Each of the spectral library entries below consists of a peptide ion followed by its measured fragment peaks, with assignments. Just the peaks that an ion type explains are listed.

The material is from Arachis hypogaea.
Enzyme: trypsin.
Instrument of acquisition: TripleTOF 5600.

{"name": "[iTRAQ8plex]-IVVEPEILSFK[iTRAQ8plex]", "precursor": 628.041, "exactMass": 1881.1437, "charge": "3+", "productMz": [390.296, 418.291, 451.310, 517.375, 598.388, 616.432, 685.409, 717.481, 745.475, 798.510, 842.518, 971.582], "rel": [16, 100, 65, 52, 30, 29, 44, 11, 79, 18, 10, 29], "ion": ["a1", "b1", "y1", "b2", "y2", "b3", "y3", "a4", "b4", "y4", "b5", "b6"]}
Confidence: near certain, 99%